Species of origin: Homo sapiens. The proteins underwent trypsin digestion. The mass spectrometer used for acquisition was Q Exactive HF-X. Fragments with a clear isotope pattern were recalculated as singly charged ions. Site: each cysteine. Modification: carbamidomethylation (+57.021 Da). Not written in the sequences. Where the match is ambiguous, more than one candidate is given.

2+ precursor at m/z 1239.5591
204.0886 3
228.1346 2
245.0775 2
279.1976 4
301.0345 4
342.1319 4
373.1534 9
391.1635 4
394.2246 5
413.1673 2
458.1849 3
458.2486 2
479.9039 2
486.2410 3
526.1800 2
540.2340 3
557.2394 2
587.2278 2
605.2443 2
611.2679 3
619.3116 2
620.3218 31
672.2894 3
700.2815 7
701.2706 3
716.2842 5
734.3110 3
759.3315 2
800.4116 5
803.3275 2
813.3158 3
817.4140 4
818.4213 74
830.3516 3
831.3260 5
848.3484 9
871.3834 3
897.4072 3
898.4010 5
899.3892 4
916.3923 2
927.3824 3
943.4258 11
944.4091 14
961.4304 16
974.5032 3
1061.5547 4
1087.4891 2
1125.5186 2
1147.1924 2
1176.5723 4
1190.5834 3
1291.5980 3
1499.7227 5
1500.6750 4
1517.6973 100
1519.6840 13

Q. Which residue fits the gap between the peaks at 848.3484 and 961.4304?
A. The spacing comes out at 113.0820. That corresponds to leucine or isoleucine (L/I), residue mass 113.0841.

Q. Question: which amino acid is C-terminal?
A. Lysine, written K.

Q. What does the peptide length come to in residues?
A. The peptide is 23 residues long.

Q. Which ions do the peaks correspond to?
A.
m/z 279.1976: y3 +AGK(+4)
m/z 394.2246: y4 +D
m/z 620.3218: y6 +PE
m/z 818.4213: y8 +PT
m/z 974.5032: y10 +GV
m/z 1061.5547: y11 +S
m/z 1176.5723: y12 +D
m/z 1291.5980: y13 +D
m/z 1517.6973: y15 +PE
m/z 391.1635: b3 +EFN
m/z 848.3484: b7
m/z 961.4304: b8 +I
m/z 800.4116: y8-H2O
m/z 1500.6750: y15-NH3
m/z 373.1534: b3-H2O
m/z 486.2410: b4-H2O
m/z 716.2842: b6-H2O
m/z 831.3260: b7-NH3
m/z 943.4258: b8-H2O
m/z 944.4091: b8-NH3
m/z 228.1346: internal NL
m/z 245.0775: internal ED
m/z 342.1319: internal PED
m/z 413.1673: internal PEDA
m/z 540.2340: internal PTPED
m/z 611.2679: internal PTPEDA

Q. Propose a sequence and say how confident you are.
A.
- EFNLDDNIPEDDSGVPTPEDAGK(+4) (0.99)

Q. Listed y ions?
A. y3, y4, y6, y8, y10, y11, y12, y13 and y15.